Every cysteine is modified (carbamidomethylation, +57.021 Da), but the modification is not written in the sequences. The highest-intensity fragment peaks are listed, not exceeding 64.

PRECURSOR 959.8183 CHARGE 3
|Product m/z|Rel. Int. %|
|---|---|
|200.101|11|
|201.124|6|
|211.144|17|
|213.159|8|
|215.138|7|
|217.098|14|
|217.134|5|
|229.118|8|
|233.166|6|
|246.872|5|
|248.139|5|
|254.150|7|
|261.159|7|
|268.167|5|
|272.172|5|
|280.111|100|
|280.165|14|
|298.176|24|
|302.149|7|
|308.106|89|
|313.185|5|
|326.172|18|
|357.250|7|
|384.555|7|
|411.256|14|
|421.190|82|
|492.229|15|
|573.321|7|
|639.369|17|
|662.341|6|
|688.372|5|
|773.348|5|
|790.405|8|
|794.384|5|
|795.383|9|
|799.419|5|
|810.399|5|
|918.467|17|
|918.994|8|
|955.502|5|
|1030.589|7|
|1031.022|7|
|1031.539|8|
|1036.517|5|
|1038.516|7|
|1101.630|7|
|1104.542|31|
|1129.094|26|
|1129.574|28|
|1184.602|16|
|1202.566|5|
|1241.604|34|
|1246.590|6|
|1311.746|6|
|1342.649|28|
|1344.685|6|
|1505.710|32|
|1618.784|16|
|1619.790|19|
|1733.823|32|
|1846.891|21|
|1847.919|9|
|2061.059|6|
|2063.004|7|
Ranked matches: {"CFLAQPVTLLDIYTHWQQTSELGR as its M+1 isotope": 0.85}
Modified residues: only the fixed ones
Calculated monoisotopic mass: 2875.4327 Da
Matched intensity: 71%
Bond coverage: 15 of 23
Organism: Homo sapiens
Precursor neutral mass: 2876.433 Da (M+1 peak)
Order not shown by the fragments: C1-F2, P6-V7, T8-L9, T19-R24
Peaks accounted for:
y6	662.341
y7	790.405
y8	918.467
y9	1104.542
y10	1241.604
y11	1342.649
y12	1505.710
y13	1618.784
y14	1733.823
y15	1846.891
y17	2061.059
y17²⁺	1031.022
y19²⁺	1129.094
b2	308.106
b3	421.190
b4	492.229
y20-NH3²⁺	1184.602
a2	280.111
internal-AQ	200.101
internal-VT	201.124
internal-TL	215.138
internal-LD	229.118
internal-FL-CO	233.166
internal-FL	261.159
internal-PVT-H2O	280.165
internal-PVT	298.176
internal-LAQ	313.185
internal-PVTLLD	639.369
y13+i	1619.790

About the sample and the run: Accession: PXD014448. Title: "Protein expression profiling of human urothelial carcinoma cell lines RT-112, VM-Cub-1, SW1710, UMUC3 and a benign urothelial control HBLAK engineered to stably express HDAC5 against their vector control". The sample was taken from Homo sapiens. Experimental condition: strain: HBLAK; material: cultured cells; genotype: empty vector control; health: benign urothelial; medium: CnT-Prime epithelial culture medium. Peptides were produced with trypsin as the protease. Precursors were fragmented using HCD; instrument: Q Exactive.